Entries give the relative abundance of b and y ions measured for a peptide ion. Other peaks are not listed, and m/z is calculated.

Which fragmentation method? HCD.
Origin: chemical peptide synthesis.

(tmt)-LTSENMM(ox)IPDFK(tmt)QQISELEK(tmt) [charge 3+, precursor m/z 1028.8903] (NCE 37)
343.254	759	b(1)
374.226	30	y(4)(2+)
376.276	999	y(1)
444.302	390	b(2)
505.318	400	y(2)
531.334	210	b(3)
618.402	320	y(3)
660.377	400	b(4)
747.445	230	y(4)
774.419	579	b(5)
780.972	80	y(9)(2+)
834.477	500	y(5)
854.506	709	y(10)(2+)
905.460	400	b(6)
941.496	40	b(12)(2+)
947.561	300	y(6)
960.546	539	y(12)(2+)
1017.088	80	y(13)(2+)
1052.495	180	b(7)
1075.620	150	y(7)
1165.579	80	b(8)
1203.678	170	y(8)

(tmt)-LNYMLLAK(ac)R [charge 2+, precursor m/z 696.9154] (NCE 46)
175.119	999	y(1)
343.254	430	b(1)
345.224	130	y(2)
416.262	120	y(3)
457.297	589	b(2)
529.346	90	y(4)
620.361	639	b(3)
642.430	70	y(5)
751.401	480	b(4)
773.470	50	y(6)
864.485	210	b(5)
936.534	30	y(7)
977.569	40	b(6)
1050.576	60	y(8)

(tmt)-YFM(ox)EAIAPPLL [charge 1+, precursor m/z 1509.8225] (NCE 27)
342.239	10	y(3)
393.234	20	b(1)
439.292	230	y(4)
510.329	10	y(5)
540.302	20	b(2)
687.337	20	b(3)
816.380	50	b(4)
887.417	140	b(5)
1000.501	380	b(6)
1071.538	999	b(7)
1168.591	20	b(8)
1378.728	30	b(10)